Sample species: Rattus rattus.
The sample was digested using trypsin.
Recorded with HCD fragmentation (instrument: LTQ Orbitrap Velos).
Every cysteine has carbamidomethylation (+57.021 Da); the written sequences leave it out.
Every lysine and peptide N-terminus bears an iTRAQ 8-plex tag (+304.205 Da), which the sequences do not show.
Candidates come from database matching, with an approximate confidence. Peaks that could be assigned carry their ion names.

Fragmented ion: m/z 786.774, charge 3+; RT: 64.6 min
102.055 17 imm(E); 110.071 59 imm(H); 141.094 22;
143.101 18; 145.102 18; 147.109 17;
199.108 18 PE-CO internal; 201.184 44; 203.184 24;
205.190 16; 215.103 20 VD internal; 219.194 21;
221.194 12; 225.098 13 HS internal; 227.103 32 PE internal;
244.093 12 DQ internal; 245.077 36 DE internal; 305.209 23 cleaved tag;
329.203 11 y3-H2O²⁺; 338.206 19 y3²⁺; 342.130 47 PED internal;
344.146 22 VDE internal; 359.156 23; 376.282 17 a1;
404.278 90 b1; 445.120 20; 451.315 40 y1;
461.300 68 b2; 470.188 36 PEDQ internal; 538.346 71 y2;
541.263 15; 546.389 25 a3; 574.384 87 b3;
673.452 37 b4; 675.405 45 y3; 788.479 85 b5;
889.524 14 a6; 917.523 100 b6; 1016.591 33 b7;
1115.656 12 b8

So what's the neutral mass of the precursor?
Mass (neutral) 2357.300 Da, computed as (m/z − 1.00728) × 3.

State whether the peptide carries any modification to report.
No, there is none to report.

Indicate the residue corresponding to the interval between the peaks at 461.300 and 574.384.
A difference of 113.084 is observed; it matches leucine or isoleucine (L/I), residue mass 113.084.

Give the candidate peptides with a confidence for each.
VGLVDEVVPEDQVHSK - 99%

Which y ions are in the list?
y1, y2 and y3.

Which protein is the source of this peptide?
Enoyl-CoA delta isomerase 1, mitochondrial (Eci1, P23965, Rattus norvegicus), residues 207 to 222.